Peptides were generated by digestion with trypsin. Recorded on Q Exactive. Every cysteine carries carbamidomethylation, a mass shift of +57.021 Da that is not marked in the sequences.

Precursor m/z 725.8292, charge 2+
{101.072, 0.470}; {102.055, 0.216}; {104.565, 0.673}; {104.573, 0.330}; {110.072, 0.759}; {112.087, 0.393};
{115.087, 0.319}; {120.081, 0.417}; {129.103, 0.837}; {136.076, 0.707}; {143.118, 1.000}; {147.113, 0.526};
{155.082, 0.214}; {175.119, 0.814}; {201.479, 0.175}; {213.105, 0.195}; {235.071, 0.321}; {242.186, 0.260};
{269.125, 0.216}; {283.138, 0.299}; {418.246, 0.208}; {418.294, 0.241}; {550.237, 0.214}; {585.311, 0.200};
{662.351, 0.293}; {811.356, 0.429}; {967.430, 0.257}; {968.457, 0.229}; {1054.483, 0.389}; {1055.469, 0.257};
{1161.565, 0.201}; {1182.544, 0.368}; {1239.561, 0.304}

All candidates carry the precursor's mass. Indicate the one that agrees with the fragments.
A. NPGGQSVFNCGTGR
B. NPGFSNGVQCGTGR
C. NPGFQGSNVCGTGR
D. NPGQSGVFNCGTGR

Candidate D, NPGQSGVFNCGTGR. Series b and y, matched ions: 6 for A, 5 for B, 5 for C and 8 for D.

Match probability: 99%
Ions assigned: 175.119 y1, 550.237 y5, 811.356 y7, 967.430 y9, 1054.483 y10, 1182.544 y11, 1239.561 y12, 269.125 b3, 101.072 immonium Q, 112.087 immonium R-NH3, 120.081 immonium F